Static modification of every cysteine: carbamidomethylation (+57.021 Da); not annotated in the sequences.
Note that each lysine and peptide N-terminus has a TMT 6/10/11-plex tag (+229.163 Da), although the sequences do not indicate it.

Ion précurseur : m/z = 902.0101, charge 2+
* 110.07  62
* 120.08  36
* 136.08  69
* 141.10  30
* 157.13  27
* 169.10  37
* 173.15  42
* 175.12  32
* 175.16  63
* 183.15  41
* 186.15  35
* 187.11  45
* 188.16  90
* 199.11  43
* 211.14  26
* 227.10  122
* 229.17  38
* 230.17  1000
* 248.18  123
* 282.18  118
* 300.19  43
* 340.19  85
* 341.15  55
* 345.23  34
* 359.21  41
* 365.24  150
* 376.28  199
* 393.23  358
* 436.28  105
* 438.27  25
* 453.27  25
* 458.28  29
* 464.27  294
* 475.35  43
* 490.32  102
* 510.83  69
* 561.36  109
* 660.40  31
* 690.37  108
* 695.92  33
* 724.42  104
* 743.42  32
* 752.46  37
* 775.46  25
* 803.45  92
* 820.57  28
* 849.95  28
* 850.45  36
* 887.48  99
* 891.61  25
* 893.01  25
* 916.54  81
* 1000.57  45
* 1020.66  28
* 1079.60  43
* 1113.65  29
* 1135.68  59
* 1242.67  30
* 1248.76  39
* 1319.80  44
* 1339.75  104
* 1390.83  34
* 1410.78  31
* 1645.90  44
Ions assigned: 376.28 (y1), 490.32 (y2), 561.36 (y3), 724.42 (y4), 887.48 (y5), 1000.57 (y6), 1113.65 (y7), 1339.75 (y9), 1410.78 (y10), 393.23 (b1), 464.27 (b2), 690.37 (b4), 803.45 (b5), 916.54 (b6), 1079.60 (b7), 1242.67 (b8), 365.24 (a1), 436.28 (a2), 775.46 (a5), 141.10 (int(AP-28)), 169.10 (int(AP)), 199.11 (int(PE-28)), 227.10 (int(PE)), 340.19 (int(PEL)), 453.27 (int(PELL)), 136.08 (Y immonium), 230.17 (tag ion)
Sequence: YAPELLYYANK (prob. 99%)
Chemical formula: C81[13C]8H133N15[15N]2O22; Monoisotopic mass: 1802.0020 Da; Mass error: +2.0 ppm; Backbone bonds with an ion: 9 of 10; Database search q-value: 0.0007; From protein: Albumin (ALB, P02769)

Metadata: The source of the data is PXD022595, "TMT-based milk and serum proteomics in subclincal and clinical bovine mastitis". In terms of species, the sample is from Bos taurus. Experimental condition: material: serum. Protein cleavage by trypsin. These spectra were measured on Q Exactive.